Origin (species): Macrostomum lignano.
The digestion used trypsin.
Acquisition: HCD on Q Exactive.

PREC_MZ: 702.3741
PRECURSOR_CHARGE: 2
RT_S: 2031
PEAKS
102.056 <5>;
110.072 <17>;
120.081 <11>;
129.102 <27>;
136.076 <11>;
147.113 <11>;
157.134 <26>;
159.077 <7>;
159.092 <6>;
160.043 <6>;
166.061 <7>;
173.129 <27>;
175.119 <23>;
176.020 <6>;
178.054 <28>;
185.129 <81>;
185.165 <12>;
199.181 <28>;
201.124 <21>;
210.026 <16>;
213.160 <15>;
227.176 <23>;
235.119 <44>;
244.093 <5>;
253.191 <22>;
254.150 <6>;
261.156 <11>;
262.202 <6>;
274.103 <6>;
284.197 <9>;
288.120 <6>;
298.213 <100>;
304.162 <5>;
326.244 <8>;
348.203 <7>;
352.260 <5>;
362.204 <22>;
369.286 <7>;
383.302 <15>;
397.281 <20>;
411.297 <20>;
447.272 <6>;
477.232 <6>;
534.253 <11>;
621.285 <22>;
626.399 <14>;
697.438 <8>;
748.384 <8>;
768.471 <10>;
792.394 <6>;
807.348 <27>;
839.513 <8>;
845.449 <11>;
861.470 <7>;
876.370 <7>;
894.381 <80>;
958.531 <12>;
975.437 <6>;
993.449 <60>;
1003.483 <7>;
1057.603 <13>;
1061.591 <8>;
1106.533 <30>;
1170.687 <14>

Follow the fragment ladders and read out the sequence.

Given a precursor m/z of 702.3741 and a charge of 2+, the neutral mass equals 1402.734 Da.

The y series goes from the C-terminus, and its starting value is water plus a proton (19.018):
y1 147.113: +128.095 = K
y2 261.156: +114.043 = N
y3 362.204: +101.048 = T
y4 477.232: +115.028 = D
y5 534.253: +57.021 = G
y6 621.285: +87.032 = S
y? 807.348: +186.063 = a gap that could be W, or A + D, or E + G
y? 894.381: +87.033 = S
y? 993.449: +99.068 = V
y? 1106.533: +113.084 = L/I
MH+ exceeds the last y ion by 297.21, corresponding to an unassigned stretch

b fragments, read from the N-terminus, starting with one proton (1.007):
b2 185.129: +184.122 = a gap that could be A + L/I
b3 298.213: +113.084 = L/I
b4 411.297: +113.084 = L/I

These steps get as far as <184.122>LLVS<186.063>SGDTNK, leaving the gaps open. Any L could be I.

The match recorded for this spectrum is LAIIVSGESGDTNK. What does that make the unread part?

Gap 184.122 -> LA (184.121)
Gap 186.063 -> GE (186.064)
Its calculated mass is 1402.730 Da, and the precursor gives 1402.734.

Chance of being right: 99%
Identified fragments:
imm(E)	102.056
y1-H2O	129.102
y1	147.113
a2	157.134
b2	185.129
int. IV-CO	185.165
int. II-CO	199.181
int. IV	213.160
int. II	227.176
y2	261.156
int. SGE	274.103
b3	298.213
int. IIV	326.244
y3	362.204
a4	383.302
int. AIIV	397.281
b4	411.297
y4	477.232
y5	534.253
y6	621.285
y8	807.348
y9-H2O	876.370
y9	894.381
y10-H2O	975.437
y10	993.449
y11	1106.533